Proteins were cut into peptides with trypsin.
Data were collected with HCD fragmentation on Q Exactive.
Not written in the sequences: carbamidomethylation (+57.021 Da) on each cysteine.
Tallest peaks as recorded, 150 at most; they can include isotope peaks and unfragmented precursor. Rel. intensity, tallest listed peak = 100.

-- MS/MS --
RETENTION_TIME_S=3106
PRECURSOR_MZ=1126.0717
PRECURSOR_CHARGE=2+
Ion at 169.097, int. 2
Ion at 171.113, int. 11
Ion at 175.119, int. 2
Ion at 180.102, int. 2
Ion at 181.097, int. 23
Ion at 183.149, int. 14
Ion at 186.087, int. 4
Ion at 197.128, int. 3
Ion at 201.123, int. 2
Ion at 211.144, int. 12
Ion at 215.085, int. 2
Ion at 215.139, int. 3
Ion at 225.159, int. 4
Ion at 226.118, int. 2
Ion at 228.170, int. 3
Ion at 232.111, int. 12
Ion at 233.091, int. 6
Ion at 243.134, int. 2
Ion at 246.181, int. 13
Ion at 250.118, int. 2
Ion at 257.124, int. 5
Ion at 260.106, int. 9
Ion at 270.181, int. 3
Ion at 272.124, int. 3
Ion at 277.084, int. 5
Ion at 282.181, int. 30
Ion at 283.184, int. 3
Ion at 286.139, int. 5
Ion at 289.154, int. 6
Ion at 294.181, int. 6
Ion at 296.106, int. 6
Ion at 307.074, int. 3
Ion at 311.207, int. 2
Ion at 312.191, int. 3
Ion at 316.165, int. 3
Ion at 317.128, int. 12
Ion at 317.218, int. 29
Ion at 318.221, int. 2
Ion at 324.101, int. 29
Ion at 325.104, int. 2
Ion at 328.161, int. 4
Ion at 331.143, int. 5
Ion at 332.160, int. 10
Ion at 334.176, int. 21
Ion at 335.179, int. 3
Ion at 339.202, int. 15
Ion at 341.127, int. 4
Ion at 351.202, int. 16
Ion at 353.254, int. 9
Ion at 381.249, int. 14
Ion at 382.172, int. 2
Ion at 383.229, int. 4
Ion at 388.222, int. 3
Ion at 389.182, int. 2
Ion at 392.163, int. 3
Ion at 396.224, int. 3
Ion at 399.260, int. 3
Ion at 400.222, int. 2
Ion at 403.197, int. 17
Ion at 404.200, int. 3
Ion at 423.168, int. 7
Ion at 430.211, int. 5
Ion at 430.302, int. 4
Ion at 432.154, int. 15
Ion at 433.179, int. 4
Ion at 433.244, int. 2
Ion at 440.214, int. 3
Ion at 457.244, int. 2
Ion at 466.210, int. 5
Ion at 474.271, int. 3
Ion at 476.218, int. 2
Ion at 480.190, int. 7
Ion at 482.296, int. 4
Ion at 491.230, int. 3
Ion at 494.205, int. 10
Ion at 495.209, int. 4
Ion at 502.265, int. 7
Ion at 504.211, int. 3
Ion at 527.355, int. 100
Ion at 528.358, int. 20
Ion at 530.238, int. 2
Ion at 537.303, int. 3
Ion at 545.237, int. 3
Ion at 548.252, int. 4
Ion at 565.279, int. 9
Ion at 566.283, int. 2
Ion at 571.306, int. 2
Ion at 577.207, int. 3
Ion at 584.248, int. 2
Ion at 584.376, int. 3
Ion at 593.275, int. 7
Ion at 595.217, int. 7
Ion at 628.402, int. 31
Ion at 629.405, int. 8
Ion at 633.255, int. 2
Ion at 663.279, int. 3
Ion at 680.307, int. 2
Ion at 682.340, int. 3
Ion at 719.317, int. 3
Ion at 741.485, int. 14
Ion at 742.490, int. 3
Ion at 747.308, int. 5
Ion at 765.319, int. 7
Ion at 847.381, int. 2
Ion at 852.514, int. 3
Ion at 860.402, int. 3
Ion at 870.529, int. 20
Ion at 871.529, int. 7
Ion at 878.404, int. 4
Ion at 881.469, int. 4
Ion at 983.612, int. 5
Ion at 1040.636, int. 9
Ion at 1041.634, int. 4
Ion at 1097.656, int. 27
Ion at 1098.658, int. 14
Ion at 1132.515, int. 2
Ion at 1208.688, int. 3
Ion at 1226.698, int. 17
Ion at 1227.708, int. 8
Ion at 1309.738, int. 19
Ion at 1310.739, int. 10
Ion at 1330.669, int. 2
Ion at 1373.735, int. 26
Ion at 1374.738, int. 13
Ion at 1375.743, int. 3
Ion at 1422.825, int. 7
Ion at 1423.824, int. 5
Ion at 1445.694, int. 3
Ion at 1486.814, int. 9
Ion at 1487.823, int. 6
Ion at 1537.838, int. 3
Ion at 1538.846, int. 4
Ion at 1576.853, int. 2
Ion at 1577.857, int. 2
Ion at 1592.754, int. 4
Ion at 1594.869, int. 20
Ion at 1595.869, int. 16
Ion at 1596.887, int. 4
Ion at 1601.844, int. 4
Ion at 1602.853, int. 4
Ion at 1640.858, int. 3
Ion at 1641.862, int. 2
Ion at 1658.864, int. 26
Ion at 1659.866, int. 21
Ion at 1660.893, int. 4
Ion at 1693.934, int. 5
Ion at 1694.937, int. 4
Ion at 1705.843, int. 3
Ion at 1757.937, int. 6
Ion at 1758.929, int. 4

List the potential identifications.
- GIYCVGDIM[+15.9949]EGGIELTPIAVK [0.99]

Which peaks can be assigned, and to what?
b2 171.113
internal PI-CO 183.149
internal LT-H2O 197.128
internal PI 211.144
internal LT 215.139
y2-H2O 228.170
internal CV-CO 232.111
internal IE 243.134
y2 246.181
internal CV 260.106
internal VGD 272.124
internal M[+15.9949]E 277.084
internal PIA 282.181
internal PIA 13C 283.184
internal GDI 286.139
internal LTP-H2O 294.181
internal YC-CO 296.106
internal LTP 312.191
b3-H2O 316.165
internal CVG 317.128
y3 317.218
y3 13C 318.221
internal YC 324.101
internal YC 13C 325.104
b3 334.176
b3 13C 335.179
internal PIAV 381.249
internal TPIA 383.229
internal YCV 423.168
y4 430.302
internal CVGD 432.154
a4 466.210
internal YCVG 480.190
b4 494.205
b4 13C 495.209
y5 527.355
y5 13C 528.358
a5 565.279
a5 13C 566.283
b5 593.275
y6 628.402
y6 13C 629.405
y7 741.485
y7 13C 742.490
b7-H2O 747.308
b7 765.319
y8-H2O 852.514
b8-H2O 860.402
y8 870.529
y8 13C 871.529
b8 878.404
y9 983.612
y10 1040.636
y10 13C 1041.634
y11 1097.656
y11 13C 1098.658
y12-H2O 1208.688
y12 1226.698
y12 13C 1227.708
y13-CH4SO 1309.738
y13-CH4SO 13C 1310.739
y13 1373.735
y13 13C 1374.738
y13 13C2 1375.743
y14-CH4SO 1422.825
y14-CH4SO 13C 1423.824
y14 1486.814
y14 13C 1487.823
y15-CH4SO 1537.838
y15-CH4SO 13C 1538.846
y16-CH4SO 1594.869
y16-CH4SO 13C 1595.869
y15 1601.844
y15 13C 1602.853
y16-H2O 1640.858
y16-H2O 13C 1641.862
y16 1658.864
y16 13C 1659.866
y17-CH4SO 1693.934
y17-CH4SO 13C 1694.937
y17 1757.937
y17 13C 1758.929